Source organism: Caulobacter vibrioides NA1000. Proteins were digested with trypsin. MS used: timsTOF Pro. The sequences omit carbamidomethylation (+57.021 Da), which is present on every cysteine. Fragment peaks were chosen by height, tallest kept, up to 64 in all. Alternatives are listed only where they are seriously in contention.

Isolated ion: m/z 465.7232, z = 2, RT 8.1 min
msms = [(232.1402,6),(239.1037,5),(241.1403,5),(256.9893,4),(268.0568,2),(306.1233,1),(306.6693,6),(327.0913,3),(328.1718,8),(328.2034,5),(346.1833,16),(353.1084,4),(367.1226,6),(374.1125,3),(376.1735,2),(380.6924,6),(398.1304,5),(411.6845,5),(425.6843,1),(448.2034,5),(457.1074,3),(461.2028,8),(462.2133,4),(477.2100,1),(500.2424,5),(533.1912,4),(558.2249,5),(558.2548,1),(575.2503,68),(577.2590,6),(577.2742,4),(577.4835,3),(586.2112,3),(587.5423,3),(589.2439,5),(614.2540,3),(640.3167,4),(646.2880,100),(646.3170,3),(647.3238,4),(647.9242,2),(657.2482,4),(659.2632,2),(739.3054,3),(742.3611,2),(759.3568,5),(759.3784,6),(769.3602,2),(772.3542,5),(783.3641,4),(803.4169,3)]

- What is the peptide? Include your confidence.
  - GNLANDNGR | 0.99

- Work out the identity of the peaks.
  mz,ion
232.1402,y2
346.1833,y3
461.2028,y4
575.2503,y5
646.2880,y6
759.3784,y7
328.1718,y3-H2O
558.2249,y5-NH3
739.3054,b8-NH3

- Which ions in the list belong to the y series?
  y2, y3, y4, y5, y6 and y7.